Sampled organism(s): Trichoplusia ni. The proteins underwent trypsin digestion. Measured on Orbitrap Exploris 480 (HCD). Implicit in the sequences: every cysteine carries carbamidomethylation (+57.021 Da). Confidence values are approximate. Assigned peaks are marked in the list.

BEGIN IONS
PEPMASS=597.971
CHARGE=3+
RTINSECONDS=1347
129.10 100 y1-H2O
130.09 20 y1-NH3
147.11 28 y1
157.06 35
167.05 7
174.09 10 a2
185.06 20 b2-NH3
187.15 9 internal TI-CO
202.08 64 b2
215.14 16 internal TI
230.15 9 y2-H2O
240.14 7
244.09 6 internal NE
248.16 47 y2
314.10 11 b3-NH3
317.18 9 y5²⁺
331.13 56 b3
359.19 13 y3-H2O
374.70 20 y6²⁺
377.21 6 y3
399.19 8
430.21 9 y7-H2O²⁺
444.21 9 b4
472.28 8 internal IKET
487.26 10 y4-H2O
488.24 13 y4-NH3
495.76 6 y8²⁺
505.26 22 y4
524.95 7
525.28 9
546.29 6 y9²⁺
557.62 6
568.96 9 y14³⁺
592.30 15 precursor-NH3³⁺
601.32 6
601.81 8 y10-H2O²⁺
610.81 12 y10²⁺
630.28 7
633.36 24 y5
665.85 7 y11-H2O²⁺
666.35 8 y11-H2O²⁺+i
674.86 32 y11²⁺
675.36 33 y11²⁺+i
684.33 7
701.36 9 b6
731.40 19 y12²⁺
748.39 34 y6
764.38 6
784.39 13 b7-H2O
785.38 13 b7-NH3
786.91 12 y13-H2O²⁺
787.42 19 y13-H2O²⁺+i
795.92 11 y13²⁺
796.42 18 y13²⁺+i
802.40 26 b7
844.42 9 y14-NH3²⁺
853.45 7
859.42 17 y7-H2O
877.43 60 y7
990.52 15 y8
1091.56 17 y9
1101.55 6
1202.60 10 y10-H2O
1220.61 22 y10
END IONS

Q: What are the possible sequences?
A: {"SNEIKETIEDKQETK": "confident"}